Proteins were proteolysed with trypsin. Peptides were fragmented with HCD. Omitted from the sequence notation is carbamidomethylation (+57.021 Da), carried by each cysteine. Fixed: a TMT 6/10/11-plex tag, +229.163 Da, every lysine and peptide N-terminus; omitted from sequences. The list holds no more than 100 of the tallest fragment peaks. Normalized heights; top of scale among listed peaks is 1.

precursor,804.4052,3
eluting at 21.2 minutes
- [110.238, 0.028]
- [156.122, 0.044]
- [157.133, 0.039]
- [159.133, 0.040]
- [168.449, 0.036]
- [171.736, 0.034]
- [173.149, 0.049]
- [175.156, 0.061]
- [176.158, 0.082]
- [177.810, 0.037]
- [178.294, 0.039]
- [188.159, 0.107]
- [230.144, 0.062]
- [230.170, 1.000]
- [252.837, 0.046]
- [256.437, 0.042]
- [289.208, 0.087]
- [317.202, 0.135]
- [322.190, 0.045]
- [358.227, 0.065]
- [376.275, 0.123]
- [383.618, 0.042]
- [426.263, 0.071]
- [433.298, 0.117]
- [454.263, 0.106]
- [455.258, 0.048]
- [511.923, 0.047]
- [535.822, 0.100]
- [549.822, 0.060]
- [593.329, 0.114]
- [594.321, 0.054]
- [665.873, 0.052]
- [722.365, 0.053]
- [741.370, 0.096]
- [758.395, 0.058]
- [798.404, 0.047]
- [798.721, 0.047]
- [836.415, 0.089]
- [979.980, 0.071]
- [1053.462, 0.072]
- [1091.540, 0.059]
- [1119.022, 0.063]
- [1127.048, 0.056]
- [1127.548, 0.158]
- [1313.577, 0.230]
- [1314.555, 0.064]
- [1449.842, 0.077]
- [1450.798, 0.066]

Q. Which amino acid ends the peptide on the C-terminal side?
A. Lysine [K].

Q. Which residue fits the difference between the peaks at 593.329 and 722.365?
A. The separation is 129.036, consistent with glutamate (E) at residue mass 129.043.

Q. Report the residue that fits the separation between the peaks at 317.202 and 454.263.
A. Gap of 137.061 observed, consistent with residue mass 137.059 for histidine (H).

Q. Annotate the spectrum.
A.
376.275	y1
433.298	y2
593.329	y3
722.365	y4
836.415	y5
1053.462	y7
1313.577	y9
317.202	b1
454.263	b2
741.370	b5
549.822	b6²⁺
594.321	b4-H2O
289.208	a1
426.263	a2
798.404	p-H2O³⁺
798.721	p-NH3³⁺
230.170	tag ion

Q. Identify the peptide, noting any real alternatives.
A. SHTGEKPYGCNECGK
Confidence in the match: 0.95

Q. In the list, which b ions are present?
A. b1, b2, b5 and b6.

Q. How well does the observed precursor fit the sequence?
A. Theoretical m/z 804.4065; mass error -1.7 ppm.